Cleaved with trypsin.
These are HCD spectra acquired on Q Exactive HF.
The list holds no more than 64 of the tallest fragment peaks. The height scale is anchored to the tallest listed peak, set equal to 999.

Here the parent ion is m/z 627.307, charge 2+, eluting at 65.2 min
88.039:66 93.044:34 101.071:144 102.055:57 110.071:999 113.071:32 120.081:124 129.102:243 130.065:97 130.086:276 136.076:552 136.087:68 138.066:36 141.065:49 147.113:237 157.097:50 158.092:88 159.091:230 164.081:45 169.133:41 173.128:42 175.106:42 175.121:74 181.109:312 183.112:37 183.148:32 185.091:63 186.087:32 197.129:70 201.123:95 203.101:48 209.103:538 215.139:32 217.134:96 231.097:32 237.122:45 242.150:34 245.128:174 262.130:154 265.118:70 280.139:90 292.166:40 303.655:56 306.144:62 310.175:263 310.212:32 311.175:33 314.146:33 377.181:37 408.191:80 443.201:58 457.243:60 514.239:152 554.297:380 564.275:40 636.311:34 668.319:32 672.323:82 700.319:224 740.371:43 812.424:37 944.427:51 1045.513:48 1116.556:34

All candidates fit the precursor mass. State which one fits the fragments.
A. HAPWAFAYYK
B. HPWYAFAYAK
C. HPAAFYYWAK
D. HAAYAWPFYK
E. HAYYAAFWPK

Candidate D.

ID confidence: secure, 99%
Matched peaks: 110.071 is H immonium, 120.081 is F immonium, 129.102 is y1-H2O, 130.086 is y1-NH3, 136.076 is Y immonium, 147.113 is y1, 159.091 is W immonium, 181.109 is a2, 209.103 is b2, 217.134 is int PF-CO, 245.128 is int PF, 262.130 is b3-H2O, 280.139 is b3, 292.166 is y2-H2O, 306.144 is int AAY, 310.175 is y2, 377.181 is int AAYA, 408.191 is int PFY, 443.201 is b4, 457.243 is y3, 514.239 is b5, 554.297 is y4, 672.323 is a6, 700.319 is b6, 740.371 is y5, 944.427 is b8, 1045.513 is y8, 1116.556 is y9